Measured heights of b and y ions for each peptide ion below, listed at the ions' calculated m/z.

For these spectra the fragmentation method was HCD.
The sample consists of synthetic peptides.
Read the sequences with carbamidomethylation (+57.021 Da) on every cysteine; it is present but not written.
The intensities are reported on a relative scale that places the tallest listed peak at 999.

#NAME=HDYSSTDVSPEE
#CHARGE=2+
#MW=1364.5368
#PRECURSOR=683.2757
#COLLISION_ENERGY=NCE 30
(374.1558;999) <y3>
(992.3956;350) <b9>
(461.1878;270) <y4>
(905.3635;250) <b8>
(806.2952;190) <b7>
(253.0931;90) <b2>
(148.0604;60) <y1>
(277.1030;60) <y2>
(496.7014;60) <b9^2+>
(503.1885;40) <b4>
(691.2682;40) <b6>
(416.1565;30) <b3>
(590.2205;30) <b5>
(1218.4910;20) <b11>

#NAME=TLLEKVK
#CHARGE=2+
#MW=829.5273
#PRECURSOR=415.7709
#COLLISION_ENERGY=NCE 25
(616.4028;999) <y5>
(215.1390;400) <b2>
(503.3188;180) <y4>
(365.2471;110) <y6^2+>
(374.2762;70) <y3>
(308.7050;60) <y5^2+>
(729.4869;50) <y6>
(147.1128;40) <y1>
(246.1812;30) <y2>
(328.2231;20) <b3>
(684.4291;20) <b6>
(457.2657;10) <b4>

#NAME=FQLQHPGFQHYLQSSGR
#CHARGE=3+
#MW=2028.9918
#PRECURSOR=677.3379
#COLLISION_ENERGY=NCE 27
(688.8389;999) <y12^2+>
(877.9397;679) <y15^2+>
(757.3684;440) <y13^2+>
(276.1343;430) <b2>
(647.3471;270) <y6>
(810.4105;230) <y7>
(610.8016;190) <b10^2+>
(821.3976;170) <y14^2+>
(534.2631;140) <y5>
(692.3333;140) <b11^2+>
(947.4694;130) <y8>
(1376.6705;130) <y12>
(748.8753;120) <b12^2+>
(474.2383;110) <y8^2+>
(654.3358;110) <b5>
(389.2183;100) <b3>
(136.0730;80) <immonium Y>
(1083.5370;80) <b9>
(406.2045;70) <y4>
(640.3126;60) <y11^2+>
(955.4785;30) <b8>
(1279.6178;30) <y11>
(175.1190;20) <y1>
(538.2676;20) <y9^2+>
(542.2722;20) <b9^2+>
(611.8018;20) <y10^2+>
(1075.5280;20) <y9>
(517.2769;10) <b4>

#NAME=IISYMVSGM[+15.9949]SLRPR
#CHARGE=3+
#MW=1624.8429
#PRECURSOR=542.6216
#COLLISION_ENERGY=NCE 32
(700.3447;999) <y12^2+>
(575.2970;166) <y10^2+>
(227.1754;143) <b2>
(756.8867;119) <y13^2+>
(509.7768;107) <y9^2+>
(656.8287;107) <y11^2+>
(460.2426;59) <y8^2+>
(272.1717;36) <y2>
(314.2074;36) <b3>
(628.3889;24) <y5>
(416.7265;12) <y7^2+>
(919.4778;12) <y8>

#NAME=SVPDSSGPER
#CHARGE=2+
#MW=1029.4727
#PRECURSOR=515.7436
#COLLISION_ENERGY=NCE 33
(422.6934;999) <y8^2+>
(844.3795;659) <y8>
(632.2998;639) <y6>
(747.3268;569) <y7>
(545.2678;150) <y5>
(458.2358;130) <y4>
(187.1077;90) <b2>
(175.1190;80) <y1>
(401.2143;50) <y3>

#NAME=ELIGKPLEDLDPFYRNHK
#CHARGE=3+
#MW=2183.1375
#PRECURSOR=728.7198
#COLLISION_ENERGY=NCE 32
(481.2538;999) <y7^2+>
(961.5002;809) <y7>
(822.4125;769) <y13^2+>
(243.1339;689) <b2>
(914.9706;240) <y15^2+>
(717.3791;200) <y5>
(147.1128;160) <y1>
(971.5127;130) <y16^2+>
(864.4475;110) <y6>
(1076.5272;110) <y8>
(1223.6519;110) <b11>
(356.2180;80) <b3>
(595.3093;80) <y9^2+>
(554.3157;70) <y4>
(284.1717;60) <y2>
(886.4600;60) <y14^2+>
(773.8860;50) <y12^2+>
(995.5408;50) <b9>
(1189.6113;50) <y9>
(1304.6382;50) <y10>
(1433.6808;50) <y11>
(398.2146;40) <y3>
(413.2395;40) <b4>
(538.7672;40) <y8^2+>
(541.3344;40) <b5>
(1643.8176;40) <y13>
(638.3872;30) <b6>
(432.7274;20) <y6^2+>
(652.8228;20) <y10^2+>
(880.5139;20) <b8>
(1019.5233;20) <b17^2+>
(1546.7649;20) <y12>
(751.4713;10) <b7>
(950.9938;10) <b16^2+>

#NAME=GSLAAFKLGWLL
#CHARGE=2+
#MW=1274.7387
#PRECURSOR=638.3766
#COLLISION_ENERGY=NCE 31
(245.1860;999) <y2>
(132.1019;930) <y1>
(1031.5673;902) <b10>
(876.5342;569) <y7>
(947.5713;541) <y8>
(258.1448;472) <b3>
(729.4658;472) <y6>
(329.1819;430) <b4>
(1018.6084;389) <y9>
(788.4665;194) <b8>
(845.4880;194) <b9>
(400.2191;180) <b5>
(547.2875;153) <b6>
(1144.6514;153) <b11>
(516.2873;139) <b10^2+>
(601.3708;139) <y5>
(609.8659;139) <y11^2+>
(572.8293;111) <b11^2+>
(145.0608;42) <b2>

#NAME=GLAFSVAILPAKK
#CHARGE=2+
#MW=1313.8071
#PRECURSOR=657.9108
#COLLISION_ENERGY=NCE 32
(443.2976;999) <y4>
(740.5029;689) <y7>
(242.1499;649) <b3>
(926.6033;599) <y9>
(171.1128;509) <b2>
(556.3817;320) <y5>
(839.5713;320) <y8>
(669.4658;290) <y6>
(1073.6718;190) <y10>
(537.3395;100) <y10^2+>
(1144.7089;100) <y11>
(275.2078;90) <y2>
(572.8581;80) <y11^2+>
(476.2504;70) <b5>
(147.1128;50) <y1>
(389.2183;50) <b4>
(463.8053;50) <y9^2+>
(646.3559;40) <b7>
(346.2449;30) <y3>
(420.2893;30) <y8^2+>
(370.7551;20) <y7^2+>
(575.3188;20) <b6>
(759.4399;20) <b8>

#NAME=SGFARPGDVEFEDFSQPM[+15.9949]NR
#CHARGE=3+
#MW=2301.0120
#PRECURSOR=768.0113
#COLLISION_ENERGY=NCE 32
(533.2501;999) <y4>
(1016.4796;669) <b10>
(748.3406;370) <y6>
(788.3686;350) <b8>
(519.2674;270) <b5>
(1407.6176;220) <b13>
(887.4370;200) <b9>
(1010.4360;200) <y8>
(267.1287;180) <y4^2+>
(661.3086;180) <y5>
(895.4091;180) <y7>
(1163.5480;120) <b11>
(1292.5906;110) <b12>
(175.1190;90) <y1>
(508.7434;90) <b10^2+>
(582.2776;90) <b11^2+>
(1139.4786;80) <y9>
(292.1292;70) <b3>
(289.1619;60) <y2>
(704.3124;60) <b13^2+>
(444.2221;50) <b9^2+>
(436.1973;40) <y3>
(1286.5470;40) <y10>
(363.1663;30) <b4>
(646.7990;30) <b12^2+>
(1079.4866;30) <y18^2+>
(145.0608;20) <b2>
(394.6879;20) <b8^2+>
(777.8466;20) <b14^2+>
(821.3626;20) <b15^2+>
(885.3919;20) <b16^2+>
(1005.9523;20) <y17^2+>
(1769.7766;20) <b16>